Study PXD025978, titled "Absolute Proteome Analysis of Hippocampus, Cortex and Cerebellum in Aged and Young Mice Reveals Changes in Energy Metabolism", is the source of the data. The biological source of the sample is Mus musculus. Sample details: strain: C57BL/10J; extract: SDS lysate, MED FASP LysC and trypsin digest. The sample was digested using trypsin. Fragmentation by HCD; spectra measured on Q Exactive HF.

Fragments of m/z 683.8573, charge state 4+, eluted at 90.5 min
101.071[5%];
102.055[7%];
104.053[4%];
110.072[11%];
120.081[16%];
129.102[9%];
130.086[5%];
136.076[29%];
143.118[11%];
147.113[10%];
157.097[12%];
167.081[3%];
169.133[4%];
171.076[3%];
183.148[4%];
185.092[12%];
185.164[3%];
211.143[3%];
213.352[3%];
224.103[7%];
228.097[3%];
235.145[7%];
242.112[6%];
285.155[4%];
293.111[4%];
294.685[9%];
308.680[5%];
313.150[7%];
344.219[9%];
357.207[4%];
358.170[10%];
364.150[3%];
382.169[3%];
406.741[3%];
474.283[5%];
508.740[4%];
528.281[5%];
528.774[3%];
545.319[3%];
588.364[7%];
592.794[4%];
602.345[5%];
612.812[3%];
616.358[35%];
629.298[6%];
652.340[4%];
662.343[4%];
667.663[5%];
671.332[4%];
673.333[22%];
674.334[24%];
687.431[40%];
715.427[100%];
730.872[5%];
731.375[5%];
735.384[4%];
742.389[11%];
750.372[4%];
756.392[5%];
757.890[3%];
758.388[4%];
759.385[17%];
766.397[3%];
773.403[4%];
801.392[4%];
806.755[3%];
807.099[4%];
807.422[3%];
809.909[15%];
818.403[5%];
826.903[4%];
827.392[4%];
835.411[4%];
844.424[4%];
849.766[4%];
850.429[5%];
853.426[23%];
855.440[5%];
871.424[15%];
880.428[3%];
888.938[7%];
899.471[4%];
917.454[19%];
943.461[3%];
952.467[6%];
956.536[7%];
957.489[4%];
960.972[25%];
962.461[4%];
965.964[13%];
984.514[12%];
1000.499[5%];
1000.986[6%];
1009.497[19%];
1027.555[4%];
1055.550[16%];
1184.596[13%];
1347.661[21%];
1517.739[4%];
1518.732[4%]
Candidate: GLFRAAVPSGASTGIYEALELRDND[-18.0106]K (65%); else GLFRAAVPSGASTGIYEALELRD[-18.0106]NDK (20%)
The peaks do not settle the modification site.
Assigned peaks under the best match:
147.11 y1
358.17 y3
629.30 y5
742.39 y6
871.42 y7
984.51 y8
1055.55 y9
528.28 y9²⁺
1184.60 y10
592.79 y10²⁺
1347.66 y11
674.33 y11²⁺
730.87 y12²⁺
1517.74 y13
759.39 y13²⁺
809.91 y14²⁺
853.43 y15²⁺
888.94 y16²⁺
917.45 y17²⁺
960.97 y18²⁺
1009.50 y19²⁺
673.33 y19³⁺
474.28 b4
545.32 b5
616.36 b6
308.68 b6²⁺
715.43 b7
406.74 b8²⁺
956.54 b10
1027.56 b11
129.10 y1-H2O
130.09 y1-NH3
171.08 y3-NH3²⁺
228.10 y4-H2O²⁺
750.37 y13-H2O²⁺
801.39 y14-NH3²⁺
844.42 y15-H2O²⁺
880.43 y16-NH3²⁺
952.47 y18-NH3²⁺
1000.50 y19-H2O²⁺
1000.99 y19-NH3²⁺
766.40 b16-NH3²⁺
143.12 a2
588.36 a6
687.43 a7
157.10 internal PS-CO
167.08 internal PS-H2O
185.09 internal PS
224.10 internal PSG-H2O
242.11 internal PSG
293.11 internal YE
313.15 internal PSGA
364.15 internal YEA
102.06 Imm-E
120.08 Imm-F
136.08 Imm-Y
731.38 y12²⁺ iso1
1518.73 y13 iso1